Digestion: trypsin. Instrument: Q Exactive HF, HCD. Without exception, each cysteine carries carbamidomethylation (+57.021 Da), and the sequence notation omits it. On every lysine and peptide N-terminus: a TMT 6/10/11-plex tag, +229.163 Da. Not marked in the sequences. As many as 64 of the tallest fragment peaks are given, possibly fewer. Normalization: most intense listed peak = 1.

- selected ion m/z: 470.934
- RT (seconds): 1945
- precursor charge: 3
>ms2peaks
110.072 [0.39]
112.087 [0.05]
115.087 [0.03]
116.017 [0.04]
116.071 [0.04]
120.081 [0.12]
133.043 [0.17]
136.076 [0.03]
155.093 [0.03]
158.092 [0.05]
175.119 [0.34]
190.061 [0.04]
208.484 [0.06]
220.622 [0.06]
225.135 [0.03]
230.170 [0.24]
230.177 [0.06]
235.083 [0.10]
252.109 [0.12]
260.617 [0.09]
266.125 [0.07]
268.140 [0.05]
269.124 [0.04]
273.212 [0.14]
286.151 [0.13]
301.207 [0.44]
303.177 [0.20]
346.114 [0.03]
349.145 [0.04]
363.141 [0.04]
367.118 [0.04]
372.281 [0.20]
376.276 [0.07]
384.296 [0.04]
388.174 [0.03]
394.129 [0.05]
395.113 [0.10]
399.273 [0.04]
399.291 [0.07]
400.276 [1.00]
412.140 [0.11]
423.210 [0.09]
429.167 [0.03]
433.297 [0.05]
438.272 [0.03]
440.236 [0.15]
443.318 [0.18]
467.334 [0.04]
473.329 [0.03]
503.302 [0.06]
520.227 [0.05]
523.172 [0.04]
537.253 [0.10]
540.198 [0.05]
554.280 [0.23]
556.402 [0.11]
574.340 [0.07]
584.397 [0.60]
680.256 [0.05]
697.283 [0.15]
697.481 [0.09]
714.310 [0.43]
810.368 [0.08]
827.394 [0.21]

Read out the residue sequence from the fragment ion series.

Precursor m/z = 470.934, charge = 3+, neutral mass = 1409.780 Da.

In the y series, reading runs from the C-terminus and begins at water plus a proton (19.018):
y1 175.119: +156.101 = R
y2 303.177: +128.058 = Q
y3 440.236: +137.059 = H
y4 554.280: +114.044 = N
y5 714.310: +160.030 = C(+57.02)
y6 827.394: +113.084 = L/I
The gap from the last y ion to the whole peptide (MH+) is 583.39, which corresponds to a gap that this step does not resolve

b series, read from the N-terminus, starting from a proton (1.007):
b1 301.207: +300.200 = A with the terminal +229.16
b2 400.276: +99.069 = V
b4 584.397: +184.121 = maybe A + L/I; order not shown
b5 697.481: +113.084 = L/I

Putting the steps together: AV[184.121]LCNHQR. This is not a full sequence. Read L as L or I.

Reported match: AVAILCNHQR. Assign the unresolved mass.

The gap of 184.121 is AI, calculated 184.121.
Calculated mass 1409.776 Da; observed 1409.780 Da.

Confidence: 99%
Peak identities:
400.276,b2
584.397,b4
301.207,b1
714.310,y5
110.072,immonium H
175.119,y1
230.170,tag ion
554.280,y4
827.394,y6
303.177,y2
372.281,a2
443.318,a3
133.043,immonium C(cam)
440.236,y3
697.283,y5-17
273.212,a1
286.151,y2-17
252.109,internal NH
556.402,a4
412.140,internal CNH
537.253,y4-17
697.481,b5
423.210,y3-17
810.368,y6-17
266.125,internal HQ
220.622,y3^2+
158.092,y1-17
112.087,immonium R-17
540.198,internal CNHQ
349.145,y5-17^2+